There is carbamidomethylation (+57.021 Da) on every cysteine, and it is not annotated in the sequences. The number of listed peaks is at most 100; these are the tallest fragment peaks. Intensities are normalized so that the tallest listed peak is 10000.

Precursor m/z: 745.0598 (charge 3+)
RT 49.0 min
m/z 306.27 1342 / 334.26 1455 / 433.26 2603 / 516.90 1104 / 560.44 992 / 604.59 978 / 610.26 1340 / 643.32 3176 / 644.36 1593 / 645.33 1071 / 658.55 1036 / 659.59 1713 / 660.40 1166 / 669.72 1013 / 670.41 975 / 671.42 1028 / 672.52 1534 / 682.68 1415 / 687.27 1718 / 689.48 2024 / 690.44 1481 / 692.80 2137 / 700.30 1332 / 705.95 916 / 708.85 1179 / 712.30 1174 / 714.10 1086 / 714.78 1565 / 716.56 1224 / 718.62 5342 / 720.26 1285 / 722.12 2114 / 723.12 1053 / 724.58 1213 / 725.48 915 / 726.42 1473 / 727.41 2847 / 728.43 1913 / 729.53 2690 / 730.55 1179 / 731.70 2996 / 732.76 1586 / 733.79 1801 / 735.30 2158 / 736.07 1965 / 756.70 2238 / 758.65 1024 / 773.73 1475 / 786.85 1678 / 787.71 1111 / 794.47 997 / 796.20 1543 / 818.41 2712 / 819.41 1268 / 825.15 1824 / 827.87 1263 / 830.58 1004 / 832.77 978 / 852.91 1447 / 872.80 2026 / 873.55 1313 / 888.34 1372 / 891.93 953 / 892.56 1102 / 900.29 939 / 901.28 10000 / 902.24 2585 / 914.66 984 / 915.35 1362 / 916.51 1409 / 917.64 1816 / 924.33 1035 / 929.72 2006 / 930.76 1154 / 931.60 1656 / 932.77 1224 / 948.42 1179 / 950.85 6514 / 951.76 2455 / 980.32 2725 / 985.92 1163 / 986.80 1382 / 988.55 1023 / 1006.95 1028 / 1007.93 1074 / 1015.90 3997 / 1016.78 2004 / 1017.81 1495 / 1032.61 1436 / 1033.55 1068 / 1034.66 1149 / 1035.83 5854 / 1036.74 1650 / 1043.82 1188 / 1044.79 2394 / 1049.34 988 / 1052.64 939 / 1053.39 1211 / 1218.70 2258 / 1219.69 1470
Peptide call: (+26.02)-HGIVPIICVGETLEEREAGK
Confidence in the match: good
Calculated mass: 2232.1573 Da; Mass error: +0.1 ppm; Explained intensity: 35%; Backbone bonds with an ion: 14 of 19; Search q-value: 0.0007; Measured neutral mass: 2232.158 Da; Residues whose order the peaks leave open: G2-I3, P5-I6, G10-E11, R16-E17, G19-K20
What each peak is: a3 = 306.27; b3 = 334.26; b4 = 433.26; y5 = 560.44; b6 or b12-18^2 = 643.32; y12^2 = 659.59; y6 = 689.48; b7 = 756.70; y14^2 = 796.20; y7 = 818.41; y7+i = 819.41; y16^2 = 901.28; b8 = 916.51; y8 = 931.60; y8+i = 932.77; y17^2 = 950.85; b17^2 = 980.32; b18^2 = 1015.90; y9 = 1032.61; y9+i = 1033.55; y19^2 = 1035.83; y11 = 1218.70; y11+i = 1219.69

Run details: The sample was taken from Bacillus subtilis subsp. subtilis str. 168. Sample conditions: strain: 168 trp+; material: cells (intracellular proteins); extract: Lys-C digest; method: LTQ Orbitrap Elite, CID. Fragmented by CID. Fragment masses are of low resolution, good to about 0.5 m/z.